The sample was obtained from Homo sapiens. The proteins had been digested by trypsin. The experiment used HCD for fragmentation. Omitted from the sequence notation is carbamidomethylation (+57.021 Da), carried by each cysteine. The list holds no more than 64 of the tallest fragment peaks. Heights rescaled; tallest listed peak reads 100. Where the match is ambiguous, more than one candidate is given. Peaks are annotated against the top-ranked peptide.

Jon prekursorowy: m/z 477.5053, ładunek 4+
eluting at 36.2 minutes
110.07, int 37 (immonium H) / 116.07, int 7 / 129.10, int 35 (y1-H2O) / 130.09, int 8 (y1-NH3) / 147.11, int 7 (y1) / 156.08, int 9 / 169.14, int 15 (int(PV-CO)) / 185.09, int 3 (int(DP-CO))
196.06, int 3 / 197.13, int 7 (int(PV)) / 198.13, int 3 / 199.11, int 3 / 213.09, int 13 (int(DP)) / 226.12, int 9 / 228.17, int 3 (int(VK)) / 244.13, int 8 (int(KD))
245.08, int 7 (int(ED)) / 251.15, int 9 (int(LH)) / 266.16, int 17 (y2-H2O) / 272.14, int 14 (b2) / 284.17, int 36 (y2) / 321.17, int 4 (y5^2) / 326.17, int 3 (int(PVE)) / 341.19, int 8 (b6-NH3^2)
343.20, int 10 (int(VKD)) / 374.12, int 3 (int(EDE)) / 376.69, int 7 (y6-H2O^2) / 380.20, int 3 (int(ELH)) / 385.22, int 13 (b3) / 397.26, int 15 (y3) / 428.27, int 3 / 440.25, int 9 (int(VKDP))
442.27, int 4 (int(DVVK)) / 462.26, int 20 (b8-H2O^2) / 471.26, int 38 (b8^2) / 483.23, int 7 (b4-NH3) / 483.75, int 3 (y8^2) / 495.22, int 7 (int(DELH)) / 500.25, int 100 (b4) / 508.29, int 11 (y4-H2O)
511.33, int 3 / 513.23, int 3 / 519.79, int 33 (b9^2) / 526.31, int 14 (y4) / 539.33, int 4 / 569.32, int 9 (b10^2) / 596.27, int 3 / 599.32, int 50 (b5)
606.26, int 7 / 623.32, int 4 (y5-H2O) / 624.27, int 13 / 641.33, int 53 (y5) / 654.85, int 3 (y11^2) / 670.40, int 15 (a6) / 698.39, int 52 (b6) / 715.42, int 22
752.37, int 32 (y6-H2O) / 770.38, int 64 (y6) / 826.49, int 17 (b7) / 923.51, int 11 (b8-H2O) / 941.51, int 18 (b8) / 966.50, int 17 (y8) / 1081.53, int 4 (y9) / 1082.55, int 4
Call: RDIDVVKDPVEDELHK
Probability correct: 99%
PTMs: none; Formula: C82H135N23O29; Calculated mass: 1905.9796 Da; Matched intensity: 90%; Cleavages seen: 14 of 15; Source protein: Tektin-2 (TEKT2, Q9UIF3); Residues: 124-139; Organism: Homo sapiens